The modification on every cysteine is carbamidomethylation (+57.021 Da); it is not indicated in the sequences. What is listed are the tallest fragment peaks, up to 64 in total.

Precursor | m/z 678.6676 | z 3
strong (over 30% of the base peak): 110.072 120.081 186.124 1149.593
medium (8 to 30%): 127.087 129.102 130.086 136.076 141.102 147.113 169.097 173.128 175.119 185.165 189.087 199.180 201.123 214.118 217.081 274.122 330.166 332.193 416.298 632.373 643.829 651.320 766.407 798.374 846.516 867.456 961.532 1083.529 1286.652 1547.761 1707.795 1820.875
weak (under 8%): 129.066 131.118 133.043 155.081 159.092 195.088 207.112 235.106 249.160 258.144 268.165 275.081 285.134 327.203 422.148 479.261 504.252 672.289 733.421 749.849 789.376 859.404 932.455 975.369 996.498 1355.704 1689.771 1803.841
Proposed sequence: NVLCNFHGMDLTTDKLR 99%
PTMs: only the fixed ones | Calculated mass: 2032.9823 Da | Error: -0.6 ppm | Share of listed intensity explained: 60% | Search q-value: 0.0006 | From protein: Small ribosomal subunit protein eS1 (Q95V35) | Protein positions: 98-114 | Neutral mass: 2032.981 Da
Peak identities: 110.072 (H immonium), 120.081 (F immonium), 133.043 (C(cam) immonium), 175.119 (y1), 186.124 (a2), 189.087 (TD-28 internal), 195.088 (HG internal), 214.118 (b2), 217.081 (TD internal), 274.122 (LC internal), 275.081 (CN internal), 285.134 (FH internal), 327.203 (b3), 330.166 (DLT internal), 416.298 (y3), 422.148 (CNF internal), 632.373 (y5), 643.829 (y11^2+), 733.421 (y6), 961.532 (y8), 1149.593 (y10), 1286.652 (y11), 1547.761 (y13), 1689.771 (y14-18), 1707.795 (y14), 1803.841 (y15-17), 1820.875 (y15)

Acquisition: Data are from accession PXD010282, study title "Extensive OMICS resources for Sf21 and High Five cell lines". Organisms in this study: Spodoptera frugiperda and Trichoplusia ni. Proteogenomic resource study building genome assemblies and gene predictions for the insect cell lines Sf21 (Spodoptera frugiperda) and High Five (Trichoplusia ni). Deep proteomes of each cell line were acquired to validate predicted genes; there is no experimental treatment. Experimental condition: strain: Sf21; material: cells; extract: tryptic peptides, high pH reversed-phase prefractionated; method: MaxQuant Andromeda peak list, HCD FTMS. Proteins were digested with trypsin. Fragment peaks have been charge-reduced to 1+ wherever their charge could be determined.